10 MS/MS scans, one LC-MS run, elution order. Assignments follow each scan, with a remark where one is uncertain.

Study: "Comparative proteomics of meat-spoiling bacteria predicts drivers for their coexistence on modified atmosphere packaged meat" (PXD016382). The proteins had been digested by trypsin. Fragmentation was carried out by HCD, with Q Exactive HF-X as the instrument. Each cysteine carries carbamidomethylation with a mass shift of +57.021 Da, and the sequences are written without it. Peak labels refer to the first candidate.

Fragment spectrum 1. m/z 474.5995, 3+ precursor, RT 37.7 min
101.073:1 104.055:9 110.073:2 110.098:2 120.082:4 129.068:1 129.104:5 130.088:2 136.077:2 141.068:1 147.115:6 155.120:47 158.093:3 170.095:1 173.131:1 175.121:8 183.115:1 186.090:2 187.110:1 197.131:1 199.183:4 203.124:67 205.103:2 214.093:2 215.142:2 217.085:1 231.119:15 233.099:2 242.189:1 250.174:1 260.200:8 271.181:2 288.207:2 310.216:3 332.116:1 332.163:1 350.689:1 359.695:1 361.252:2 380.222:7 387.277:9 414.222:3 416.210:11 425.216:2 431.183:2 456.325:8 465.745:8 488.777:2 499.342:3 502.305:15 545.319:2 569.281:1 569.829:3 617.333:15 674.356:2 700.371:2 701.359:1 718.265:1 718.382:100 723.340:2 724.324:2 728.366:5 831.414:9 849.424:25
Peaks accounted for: none
Likeliest peptide: not identified

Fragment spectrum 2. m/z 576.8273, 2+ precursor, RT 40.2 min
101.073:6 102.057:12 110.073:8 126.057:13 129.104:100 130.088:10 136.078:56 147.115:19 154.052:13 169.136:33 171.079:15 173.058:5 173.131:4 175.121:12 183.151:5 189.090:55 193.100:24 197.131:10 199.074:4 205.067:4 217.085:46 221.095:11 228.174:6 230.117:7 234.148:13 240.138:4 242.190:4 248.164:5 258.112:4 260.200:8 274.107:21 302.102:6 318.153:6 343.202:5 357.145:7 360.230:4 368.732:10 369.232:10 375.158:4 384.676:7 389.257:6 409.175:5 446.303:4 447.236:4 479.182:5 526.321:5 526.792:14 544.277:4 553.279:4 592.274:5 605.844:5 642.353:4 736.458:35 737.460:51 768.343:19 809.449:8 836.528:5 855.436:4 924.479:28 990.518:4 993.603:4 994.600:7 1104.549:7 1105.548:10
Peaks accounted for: y1 +K = 147.115, y2 +S = 234.148, y4 +LV = 446.303, y7 +TFD = 809.449, y8 +D = 924.479, y9²⁺ +K = 526.792, b2 +VK = 228.174, b3 +D = 343.202, y1-H2O = 129.104, y1-NH3 = 130.088
Likeliest peptide: VKDTFDLVSK as its M+1 isotope, 90%

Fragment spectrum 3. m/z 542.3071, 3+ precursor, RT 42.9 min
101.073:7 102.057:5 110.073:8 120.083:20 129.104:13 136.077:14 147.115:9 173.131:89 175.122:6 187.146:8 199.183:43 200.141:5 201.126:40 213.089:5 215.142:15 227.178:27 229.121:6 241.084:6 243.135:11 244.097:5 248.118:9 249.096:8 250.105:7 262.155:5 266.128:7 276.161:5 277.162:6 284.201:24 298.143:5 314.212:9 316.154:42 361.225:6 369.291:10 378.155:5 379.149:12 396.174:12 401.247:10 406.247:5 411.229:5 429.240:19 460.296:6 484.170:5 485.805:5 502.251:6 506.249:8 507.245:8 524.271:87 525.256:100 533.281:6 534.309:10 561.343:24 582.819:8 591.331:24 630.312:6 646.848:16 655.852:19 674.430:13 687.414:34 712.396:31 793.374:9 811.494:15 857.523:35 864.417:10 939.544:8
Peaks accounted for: y1 +R = 175.122, y2 +S = 262.155, y3 +V = 361.225, y4 +V = 460.296, y5 +T = 561.343, y6 +I = 674.430, y7 +H = 811.494, y7²⁺ = 406.247, y8 +Q = 939.544, y10²⁺ +GA = 534.309, y11²⁺ +N = 591.331, y12²⁺ +E = 655.852, y13²⁺ +L = 712.396, b2 +SL = 201.126, b3 +L = 314.212, y11-NH3²⁺ = 582.819, y12-H2O²⁺ = 646.848, a2 = 173.131, Q immonium = 101.073, E immonium = 102.057, H immonium = 110.073
Likeliest peptide: SLLENGAQHITVVSR as its M+1 isotope, 99%

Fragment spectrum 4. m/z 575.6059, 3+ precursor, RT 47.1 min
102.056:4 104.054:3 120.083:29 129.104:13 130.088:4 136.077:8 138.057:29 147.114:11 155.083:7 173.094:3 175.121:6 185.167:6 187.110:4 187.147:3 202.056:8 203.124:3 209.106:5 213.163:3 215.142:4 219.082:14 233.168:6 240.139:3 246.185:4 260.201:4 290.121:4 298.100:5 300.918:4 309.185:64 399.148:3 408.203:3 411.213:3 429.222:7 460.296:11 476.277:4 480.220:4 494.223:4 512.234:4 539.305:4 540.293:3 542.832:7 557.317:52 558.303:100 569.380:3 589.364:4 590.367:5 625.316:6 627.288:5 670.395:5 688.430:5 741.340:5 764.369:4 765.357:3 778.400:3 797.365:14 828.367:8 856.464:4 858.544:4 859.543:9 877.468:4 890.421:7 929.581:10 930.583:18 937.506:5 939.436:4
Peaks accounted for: y1 +K = 147.114, y4 +DM[Oxidation]A = 480.220, y5 +F = 627.288, y7 +SN = 828.367, b2 +CH = 298.100, b3 +T = 399.148, b4 +I = 512.234, b5 +L = 625.316, b7 +GD = 797.365, y1-H2O = 129.104, y1-NH3 = 130.088, y7-CH4SO = 764.369, b4-H2O = 494.223, M immonium = 104.054, F immonium = 120.083
Likeliest peptide: CHTILGDVSNFDM[Oxidation]AK as its M+1 isotope, 98%

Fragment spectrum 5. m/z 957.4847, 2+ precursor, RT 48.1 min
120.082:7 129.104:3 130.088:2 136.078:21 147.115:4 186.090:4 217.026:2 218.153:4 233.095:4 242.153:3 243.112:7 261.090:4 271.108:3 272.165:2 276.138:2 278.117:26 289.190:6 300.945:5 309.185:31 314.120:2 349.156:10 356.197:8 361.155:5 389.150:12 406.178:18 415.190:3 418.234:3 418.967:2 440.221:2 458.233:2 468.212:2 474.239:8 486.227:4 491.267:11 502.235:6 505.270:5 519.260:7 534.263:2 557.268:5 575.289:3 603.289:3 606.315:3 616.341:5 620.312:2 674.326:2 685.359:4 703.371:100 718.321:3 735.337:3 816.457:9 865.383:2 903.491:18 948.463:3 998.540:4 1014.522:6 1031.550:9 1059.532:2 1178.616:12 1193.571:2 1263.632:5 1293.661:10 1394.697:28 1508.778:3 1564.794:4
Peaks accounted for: y1 +K = 147.115, y2 +A = 218.153, y3 +A = 289.190, y4 +E = 418.234, y5 +S = 505.270, y6 +T = 606.315, y7 +P = 703.371, y8 +I = 816.457, y9 +S = 903.491, y10 +Q = 1031.550, y11 +F = 1178.616, y12 +D = 1293.661, y13 +T = 1394.697, y15 +GI = 1564.794, b2 +YN = 278.117, b3 +A = 349.156, b4 +G = 406.178, b5 +I = 519.260, b6 +T = 620.312, b7 +D = 735.337, y1-H2O = 129.104, y1-NH3 = 130.088, y3-NH3 = 272.165, y7-H2O = 685.359, y10-NH3 = 1014.522, b2-NH3 = 261.090, b4-NH3 = 389.150, b5-NH3 = 502.235, b6-NH3 = 603.289, b7-NH3 = 718.321, b8-NH3 = 865.383, b11-NH3 = 1193.571, a5 = 491.267, p-NH3²⁺ = 948.463, int NA = 186.090, int AGI = 242.153, int NAG = 243.112, int FQ = 276.138, int NAGI = 356.197, int PTSE = 415.190, int PTSEA = 486.227, F immonium = 120.082, Y immonium = 136.078
Likeliest peptide: YNAGITDFQSIPTSEAAK as its M+1 isotope, 98%

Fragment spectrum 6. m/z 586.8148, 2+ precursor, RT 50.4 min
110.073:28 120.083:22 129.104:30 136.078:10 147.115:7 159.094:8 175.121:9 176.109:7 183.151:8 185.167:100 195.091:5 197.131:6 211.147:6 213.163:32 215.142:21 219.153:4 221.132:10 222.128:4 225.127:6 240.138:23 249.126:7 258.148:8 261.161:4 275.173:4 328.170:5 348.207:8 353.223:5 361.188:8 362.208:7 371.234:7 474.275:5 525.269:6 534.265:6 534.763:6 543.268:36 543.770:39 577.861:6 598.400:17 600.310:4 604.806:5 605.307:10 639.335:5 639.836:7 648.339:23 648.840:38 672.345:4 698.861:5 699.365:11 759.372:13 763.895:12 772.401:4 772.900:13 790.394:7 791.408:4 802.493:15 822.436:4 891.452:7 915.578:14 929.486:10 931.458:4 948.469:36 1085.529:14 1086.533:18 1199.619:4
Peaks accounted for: y1 +K = 147.115, y2 +N = 261.161, y3 +T = 362.208, y4 +Y = 525.269, y5 +F = 672.345, y6 +S = 759.372, y8 +GL = 929.486, y1-H2O = 129.104, b2-H2O = 225.127, a2 = 215.142, F immonium = 120.083, Y immonium = 136.078
Likeliest peptide: ELGLSFYTNK as its M+1 isotope, 90%

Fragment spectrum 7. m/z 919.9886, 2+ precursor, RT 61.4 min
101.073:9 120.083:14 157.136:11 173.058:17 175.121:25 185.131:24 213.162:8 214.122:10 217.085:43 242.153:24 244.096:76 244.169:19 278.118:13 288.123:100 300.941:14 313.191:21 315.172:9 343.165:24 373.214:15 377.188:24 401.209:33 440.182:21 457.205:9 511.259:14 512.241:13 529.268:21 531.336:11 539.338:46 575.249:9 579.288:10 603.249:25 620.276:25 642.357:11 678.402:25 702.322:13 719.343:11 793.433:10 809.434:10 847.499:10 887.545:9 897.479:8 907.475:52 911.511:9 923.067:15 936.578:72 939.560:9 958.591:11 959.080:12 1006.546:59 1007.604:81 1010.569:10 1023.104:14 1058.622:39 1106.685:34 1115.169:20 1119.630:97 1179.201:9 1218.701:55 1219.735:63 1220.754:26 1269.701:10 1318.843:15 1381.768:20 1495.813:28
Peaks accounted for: y1 +R = 175.121, y5 = 531.336, y6 +F = 678.402, y7 +D = 793.433, y8 +N = 907.475, y9 +V = 1006.546, y10 +L = 1119.630, y11 +V = 1218.701, y12 +Y = 1381.768, y13 +N = 1495.813, b2 +DG = 173.058, b3 +A = 244.096, b4 +V = 343.165, b6 +NY = 620.276, b7 +V = 719.343, b5-NH3 = 440.182, b6-NH3 = 603.249, b7-NH3 = 702.322, a4 = 315.172, int VNY = 377.188, F immonium = 120.083
Likeliest peptide: DGAVNYVLVNDFGSVIR as its M+1 isotope, 99%

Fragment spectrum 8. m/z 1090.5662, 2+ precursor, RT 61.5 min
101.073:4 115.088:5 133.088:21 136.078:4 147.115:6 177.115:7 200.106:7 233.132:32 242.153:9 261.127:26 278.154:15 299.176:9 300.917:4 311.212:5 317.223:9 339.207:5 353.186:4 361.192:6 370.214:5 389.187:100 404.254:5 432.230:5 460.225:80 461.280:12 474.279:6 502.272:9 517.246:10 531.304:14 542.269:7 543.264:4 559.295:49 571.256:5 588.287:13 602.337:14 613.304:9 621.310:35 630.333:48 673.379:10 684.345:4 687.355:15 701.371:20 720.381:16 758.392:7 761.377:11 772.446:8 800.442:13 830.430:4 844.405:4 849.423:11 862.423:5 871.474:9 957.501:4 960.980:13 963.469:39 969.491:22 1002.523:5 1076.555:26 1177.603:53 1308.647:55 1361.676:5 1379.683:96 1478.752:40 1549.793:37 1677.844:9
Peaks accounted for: y1 +K = 147.115, y3 +GL = 317.223, y4 +S = 404.254, y5 +G = 461.280, y6 +C = 621.310, y7 +V = 720.381, y8 +E = 849.423, y9 +N = 963.469, y10 +I = 1076.555, y11 +T = 1177.603, y12 +M = 1308.647, y13 +A = 1379.683, y14 +V = 1478.752, y15 +A = 1549.793, y16 +Q = 1677.844, y18²⁺ +PY = 969.491, b3 +AGI = 242.153, b4 +P = 339.207, b5 +Y = 502.272, b6 +Q = 630.333, b7 +A = 701.371, b8 +V = 800.442, b9 +A = 871.474, b10 +M = 1002.523, y13-H2O = 1361.676, y16-H2O²⁺ = 830.430, y18-NH3²⁺ = 960.980, b6-NH3 = 613.304, b7-NH3 = 684.345, a2 = 101.073, a4 = 311.212, a5 = 474.279, a6 = 602.337, a7 = 673.379, a8 = 772.446, int QA = 200.106, int PY-CO = 233.132, int PY = 261.127, int QAV = 299.176, int QAVA = 370.214, int PYQ = 389.187, int PYQA = 460.225, int PYQAV = 559.295, Y immonium = 136.078
Likeliest peptide: AGIPYQAVAMTINEVCGSGLK as its M+1 isotope, 99%

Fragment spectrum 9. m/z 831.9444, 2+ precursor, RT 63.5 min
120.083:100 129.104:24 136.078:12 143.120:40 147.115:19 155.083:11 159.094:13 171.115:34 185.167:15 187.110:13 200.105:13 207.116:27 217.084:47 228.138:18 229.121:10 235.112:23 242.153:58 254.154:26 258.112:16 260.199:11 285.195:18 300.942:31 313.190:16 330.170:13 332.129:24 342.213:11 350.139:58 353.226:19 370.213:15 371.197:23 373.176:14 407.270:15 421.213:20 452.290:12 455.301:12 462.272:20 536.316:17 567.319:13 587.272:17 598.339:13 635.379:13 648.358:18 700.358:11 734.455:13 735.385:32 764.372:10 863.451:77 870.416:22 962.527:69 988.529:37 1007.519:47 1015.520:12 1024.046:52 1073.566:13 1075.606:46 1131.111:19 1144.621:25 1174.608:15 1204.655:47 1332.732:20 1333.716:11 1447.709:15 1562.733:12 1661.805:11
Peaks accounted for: y4 = 462.272, y5 +W = 648.358, y6 +S = 735.385, y7 +Q = 863.451, y8 +V = 962.527, y9 +L = 1075.606, y10 +E = 1204.655, b2 +SE = 217.084, b3 +L = 330.170, b5 +QE = 587.272, b6 +L = 700.358, int ELQ = 371.197, W immonium = 159.094
Likeliest peptide: SELQELVQSWSSLR as its M+1 isotope, 99%

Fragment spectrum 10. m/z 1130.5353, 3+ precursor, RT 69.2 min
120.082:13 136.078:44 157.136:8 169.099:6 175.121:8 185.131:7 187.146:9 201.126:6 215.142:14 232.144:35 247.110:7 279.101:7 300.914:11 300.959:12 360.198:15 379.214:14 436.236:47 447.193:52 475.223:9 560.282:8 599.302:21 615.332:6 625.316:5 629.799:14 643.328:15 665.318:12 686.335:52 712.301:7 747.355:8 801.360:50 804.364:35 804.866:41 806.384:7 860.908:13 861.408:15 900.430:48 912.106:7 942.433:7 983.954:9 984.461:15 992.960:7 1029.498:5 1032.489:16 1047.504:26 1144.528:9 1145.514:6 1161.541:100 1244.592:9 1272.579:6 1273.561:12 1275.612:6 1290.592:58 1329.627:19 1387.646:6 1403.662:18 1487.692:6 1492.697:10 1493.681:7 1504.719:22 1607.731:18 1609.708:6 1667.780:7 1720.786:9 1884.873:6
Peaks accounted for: y1 +R = 175.121, y2 +G = 232.144, y3 +F = 379.214, y4 +G = 436.236, y5 +Y = 599.302, y6 +S = 686.335, y7 +D = 801.360, y8 +V = 900.430, y9 +F = 1047.504, y11 +EN = 1290.592, y12 +I = 1403.662, y13 +T = 1504.719, y14 +Y = 1667.780, b2 +AL = 185.131, b6 = 643.328, b9 +PYE = 1032.489, b10 +E = 1161.541, b11²⁺ +P = 629.799, b12 +A = 1329.627, b12²⁺ = 665.318, b13 +Y = 1492.697, b14 +D = 1607.731, b14²⁺ = 804.364, b15²⁺ +L = 860.908, b16²⁺ +Y = 942.433, b17²⁺ +T = 992.960, b21²⁺ = 1244.592, y9-H2O = 1029.498, y10-NH3 = 1144.528, y11-H2O = 1272.579, y11-NH3 = 1273.561, y13-NH3 = 1487.692, b6-H2O = 625.316, b17-H2O²⁺ = 983.954, a2 = 157.136, a6 = 615.332, int PA = 169.099, int TI-CO = 187.146, int TI = 215.142, int YD = 279.101, int PAYD = 447.193, int PAYDL = 560.282, F immonium = 120.082, Y immonium = 136.078, b14²⁺ isotope = 804.866, b15²⁺ isotope = 861.408, b17-H2O²⁺ isotope = 984.461
Likeliest peptide: ALFSSHPYEEPAYDLYTIENFVDSYGFGR as its M+2 isotope, 99%